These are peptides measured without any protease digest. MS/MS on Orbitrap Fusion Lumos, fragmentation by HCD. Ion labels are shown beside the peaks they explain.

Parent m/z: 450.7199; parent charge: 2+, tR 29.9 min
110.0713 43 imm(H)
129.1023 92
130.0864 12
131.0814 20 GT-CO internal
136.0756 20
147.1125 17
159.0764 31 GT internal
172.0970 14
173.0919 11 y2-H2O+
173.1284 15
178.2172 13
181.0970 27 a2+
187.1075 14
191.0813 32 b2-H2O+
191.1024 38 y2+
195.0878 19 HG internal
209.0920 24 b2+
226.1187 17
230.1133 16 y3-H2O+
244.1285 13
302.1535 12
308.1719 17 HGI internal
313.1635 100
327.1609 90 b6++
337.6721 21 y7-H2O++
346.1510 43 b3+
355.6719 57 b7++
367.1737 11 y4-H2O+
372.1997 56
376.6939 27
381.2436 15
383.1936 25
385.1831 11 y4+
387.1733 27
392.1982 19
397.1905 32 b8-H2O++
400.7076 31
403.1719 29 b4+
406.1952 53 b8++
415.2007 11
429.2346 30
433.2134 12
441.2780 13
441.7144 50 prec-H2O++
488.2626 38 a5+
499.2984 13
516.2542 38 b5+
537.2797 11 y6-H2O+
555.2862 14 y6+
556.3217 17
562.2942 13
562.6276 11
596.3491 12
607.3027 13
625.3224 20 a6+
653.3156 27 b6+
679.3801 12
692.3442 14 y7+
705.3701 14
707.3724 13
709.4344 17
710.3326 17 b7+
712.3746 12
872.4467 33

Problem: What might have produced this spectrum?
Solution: (pyro)-QPHGIHGTA (firm)